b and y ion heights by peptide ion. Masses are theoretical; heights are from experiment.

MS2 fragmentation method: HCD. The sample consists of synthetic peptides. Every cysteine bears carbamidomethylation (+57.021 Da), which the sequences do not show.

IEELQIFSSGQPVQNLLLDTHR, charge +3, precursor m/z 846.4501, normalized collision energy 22
175.119	24	y_1+
243.134	414	b_2+
312.178	15	y_2+
372.177	428	b_3+
377.714	10	y_6++
413.226	42	y_3+
434.256	7	y_7++
485.261	268	b_4+
491.277	17	y_8++
528.253	62	y_4+
555.307	26	y_9++
604.841	6	y_10++
613.319	364	b_5+
641.337	59	y_5+
653.367	294	y_11++
717.397	62	y_12++
726.403	377	b_6+
745.907	244	y_13++
754.421	57	y_6+
789.423	246	y_14++
832.939	527	y_15++
867.505	15	y_7+
873.472	112	b_7+
906.474	999	y_16++
960.504	31	b_8+
963.016	467	y_17++
981.548	27	y_8+
1027.045	302	y_18++
1047.536	17	b_9+
1083.587	116	y_19++
1104.557	10	b_10+
1109.606	27	y_9+
1148.108	152	y_20++
1212.630	36	y_21++
1232.616	38	b_11+
1305.727	45	y_11+

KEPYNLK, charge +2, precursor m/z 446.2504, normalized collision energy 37
147.113	876	y_1+
258.145	310	b_2+
260.197	414	y_2+
317.682	160	y_5++
374.240	694	y_3+
518.261	73	b_4+
537.303	388	y_4+
632.304	97	b_5+
634.356	999	y_5+
745.388	210	b_6+
763.398	145	y_6+

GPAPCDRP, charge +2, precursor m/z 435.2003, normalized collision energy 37
155.081	848	b_2+
226.119	234	b_3+
272.172	189	y_2+
322.645	377	y_5++
547.229	484	y_4+
644.282	999	y_5+
715.319	319	y_6+

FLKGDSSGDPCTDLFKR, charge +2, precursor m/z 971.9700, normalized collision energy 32
175.119	143	y_1+
261.160	52	b_2+
303.214	29	y_2+
389.255	14	b_3+
446.276	49	b_4+
450.282	46	y_3+
518.766	19	y_8++
561.303	97	b_5+
563.366	190	y_4+
648.335	20	b_6+
678.393	39	y_5+
691.822	12	y_12++
735.367	25	b_7+
777.846	27	y_14++
779.441	23	y_6+
792.389	13	b_8+
841.894	313	y_15++
898.436	54	y_16++
907.416	251	b_9+
939.472	17	y_7+
1036.524	999	y_8+
1151.551	24	y_9+
1208.573	85	y_10+
1295.605	78	y_11+
1380.574	26	b_13+
1382.637	119	y_12+
1497.664	43	y_13+
1554.685	216	y_14+
1682.780	29	y_15+

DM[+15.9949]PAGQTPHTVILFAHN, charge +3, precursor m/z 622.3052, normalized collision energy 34
133.061	413	y_1+
263.070	982	b_2+
270.120	999	y_2+
341.157	292	y_3+
360.122	37	b_3+
431.159	34	b_4+
488.225	171	y_4+
526.288	73	y_9++
574.814	148	y_10++
601.309	232	y_5+
625.338	46	y_11++
689.345	55	b_13++
714.393	118	y_6+
717.878	173	y_13++
753.397	182	y_14++
801.923	485	y_15++
813.462	75	y_7+
914.509	87	y_8+
1051.568	26	y_9+
1148.621	198	y_10+
1249.669	28	y_11+

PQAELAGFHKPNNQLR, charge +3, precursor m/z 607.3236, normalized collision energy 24
226.119	334	b_2+
297.156	60	b_3+
371.204	23	y_6++
426.198	65	b_4+
435.251	23	y_7++
476.238	21	b_9++
503.781	28	y_8++
540.285	391	b_10++
605.826	68	y_10++
610.320	23	b_6+
641.344	109	y_11++
697.886	168	y_12++
741.400	399	y_6+
762.408	163	y_13++
797.926	999	y_14++
861.955	188	y_15++
869.495	25	y_7+